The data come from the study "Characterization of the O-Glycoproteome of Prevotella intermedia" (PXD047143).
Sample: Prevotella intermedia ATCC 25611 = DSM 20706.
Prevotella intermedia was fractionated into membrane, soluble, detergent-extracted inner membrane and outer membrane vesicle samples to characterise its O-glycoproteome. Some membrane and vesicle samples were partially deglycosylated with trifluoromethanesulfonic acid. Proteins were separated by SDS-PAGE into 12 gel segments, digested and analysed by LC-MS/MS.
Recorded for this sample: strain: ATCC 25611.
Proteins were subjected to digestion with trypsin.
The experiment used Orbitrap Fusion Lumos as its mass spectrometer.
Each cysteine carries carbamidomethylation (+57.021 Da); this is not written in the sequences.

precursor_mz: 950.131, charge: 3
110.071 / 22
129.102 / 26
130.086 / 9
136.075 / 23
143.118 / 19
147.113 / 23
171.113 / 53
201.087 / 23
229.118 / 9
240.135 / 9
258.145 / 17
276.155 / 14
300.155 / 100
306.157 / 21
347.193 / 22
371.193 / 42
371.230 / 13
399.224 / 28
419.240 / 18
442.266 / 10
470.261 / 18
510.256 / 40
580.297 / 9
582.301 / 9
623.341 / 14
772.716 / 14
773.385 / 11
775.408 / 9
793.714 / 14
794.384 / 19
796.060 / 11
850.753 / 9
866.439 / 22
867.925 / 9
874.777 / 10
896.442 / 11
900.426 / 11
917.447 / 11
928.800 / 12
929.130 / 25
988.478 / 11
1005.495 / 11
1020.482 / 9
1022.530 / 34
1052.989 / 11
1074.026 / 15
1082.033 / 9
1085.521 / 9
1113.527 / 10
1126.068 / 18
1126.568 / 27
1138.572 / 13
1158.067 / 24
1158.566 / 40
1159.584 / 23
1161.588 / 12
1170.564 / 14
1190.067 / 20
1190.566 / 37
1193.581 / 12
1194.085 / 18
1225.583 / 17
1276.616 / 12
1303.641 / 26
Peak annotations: imm H 110.071; y1-H2O 129.102; y1-NH3 130.086; imm Y 136.075; a2 143.118; y1 147.113; b2 171.113; internal-AE 201.087; internal-EV 229.118; internal-APA 240.135; y2-H2O 258.145; y2 276.155; b3 300.155; internal-PAH 306.157; y3 347.193; internal-AEVA 371.193; a4 371.230; b4 399.224; internal-PAHI 419.240; a5 442.266; b5 470.261; y4 510.256; y10++ 580.297; internal-PAHIY 582.301; y5 623.341; b8 775.408; y7 866.439; precursor-CH4SO+++ 928.800; precursor-CH4SO+++ isotope 929.130; y9-NH3 1005.495; b20++ 1020.482; y9 1022.530; b21++ 1113.527; y21-CH4SO++ 1158.067; y21-CH4SO++ isotope 1158.566; y10 1159.584; y21++ 1190.067; y21++ isotope 1190.566; y22-CH4SO++ 1193.581; y22-CH4SO++ isotope 1194.085; y22++ 1225.583; y12 1303.641
Call: VAEVAPAHIYSM[+15.9949]M[+15.9949]IGSHGVGWIYAEK
Match confidence: 99%
Elemental formula: C129H194N32O37S2
Calculated monoisotopic mass: 2847.3724 Da
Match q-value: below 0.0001
Precursor neutral mass: 2847.371 Da